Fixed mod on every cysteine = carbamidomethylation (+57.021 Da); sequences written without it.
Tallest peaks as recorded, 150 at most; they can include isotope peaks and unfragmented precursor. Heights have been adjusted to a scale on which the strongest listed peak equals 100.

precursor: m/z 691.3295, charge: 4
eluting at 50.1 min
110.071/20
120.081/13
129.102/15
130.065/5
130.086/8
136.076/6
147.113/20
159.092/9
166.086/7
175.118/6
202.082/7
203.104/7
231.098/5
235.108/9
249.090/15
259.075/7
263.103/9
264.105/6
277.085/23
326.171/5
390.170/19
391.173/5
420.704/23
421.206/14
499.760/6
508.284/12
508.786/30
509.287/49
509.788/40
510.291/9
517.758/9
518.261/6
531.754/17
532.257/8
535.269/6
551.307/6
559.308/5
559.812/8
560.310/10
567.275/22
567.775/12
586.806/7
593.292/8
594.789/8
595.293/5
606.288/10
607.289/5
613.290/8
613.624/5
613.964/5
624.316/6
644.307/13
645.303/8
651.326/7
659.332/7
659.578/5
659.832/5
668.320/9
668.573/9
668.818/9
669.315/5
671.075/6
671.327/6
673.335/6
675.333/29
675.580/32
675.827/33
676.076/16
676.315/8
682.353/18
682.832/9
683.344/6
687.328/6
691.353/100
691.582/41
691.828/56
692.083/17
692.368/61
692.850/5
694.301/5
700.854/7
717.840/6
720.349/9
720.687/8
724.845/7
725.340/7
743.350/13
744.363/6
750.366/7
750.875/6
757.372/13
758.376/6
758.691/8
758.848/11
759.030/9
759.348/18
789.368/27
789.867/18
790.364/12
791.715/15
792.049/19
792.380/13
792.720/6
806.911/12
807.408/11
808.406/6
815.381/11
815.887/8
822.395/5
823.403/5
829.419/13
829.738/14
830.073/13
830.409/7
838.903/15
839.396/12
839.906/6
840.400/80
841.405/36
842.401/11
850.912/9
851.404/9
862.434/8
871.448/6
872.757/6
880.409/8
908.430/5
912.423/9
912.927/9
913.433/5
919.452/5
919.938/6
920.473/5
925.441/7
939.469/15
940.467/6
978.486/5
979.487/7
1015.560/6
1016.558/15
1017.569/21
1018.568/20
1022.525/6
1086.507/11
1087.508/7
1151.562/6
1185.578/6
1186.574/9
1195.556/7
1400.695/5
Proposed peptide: M[+15.9949]EIVDHALHALSDEVM[+15.9949]VPHSGWEK - 0.99
Modifications: oxidation on M1 and oxidation on M16 | Formula: C120H184N32O39S2 | Error: +1.8 ppm | Share of listed intensity explained: 44% | Bonds covered: 16 of 23 | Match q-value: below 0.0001 | Measured neutral mass: 2761.289 Da | Order taken from the database: M1-E2, H6-L8, S12-D13, S20-E23
Matched peaks:
110.071 → imm(H)
129.102 → y1-H2O
130.086 → y1-NH3
147.113 → y1
159.092 → imm(W)
249.090 → a2
259.075 → b2-H2O
277.085 → b2
326.171 → b3-CH4SO
390.170 → b3
391.173 → b3+i
420.704 → y7^2
421.206 → y7^2+i
531.754 → b9^2
532.257 → b9^2+i
567.275 → b10^2
567.775 → b10^2+i
593.292 → y10^2
606.288 → y5
607.289 → y5+i
613.290 → y16^3
613.624 → y16^3+i
675.333 → precursor-CH4SO^4
675.580 → precursor-CH4SO^4+i
675.827 → precursor-CH4SO^4+2i
676.076 → precursor-CH4SO^4+3i
720.349 → y19^3
720.687 → y19^3+i
724.845 → b13^2
725.340 → y6-H2O
743.350 → y6
758.691 → y20^3
758.848 → y13^2
759.030 → y20^3+i
759.348 → y13^2+i
789.368 → b14^2
789.867 → b14^2+i
790.364 → b14^2+2i
791.715 → y21^3
792.049 → y21^3+i
792.380 → y21^3+2i
792.720 → y21^3+3i
815.381 → y14^2
815.887 → y14^2+i
822.395 → y7-H2O
823.403 → y7-H2O+i
838.903 → b15^2
840.400 → y7
841.405 → y7+i
842.401 → y7+2i
912.423 → b16^2
912.927 → b16^2+i
913.433 → b16^2+2i
925.441 → b8
939.469 → y8
940.467 → y8+i
1086.507 → y9
1087.508 → y9+i
1185.578 → y10

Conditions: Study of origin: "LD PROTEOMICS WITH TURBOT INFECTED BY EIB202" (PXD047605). The biological material was derived from Scophthalmus maximus. Conditions of this sample: material: liver lipid droplets; time: 48 hours post-injection; treatment: PBS injection (control). Digestion: trypsin. Recorded with HCD fragmentation (instrument: Q Exactive HF).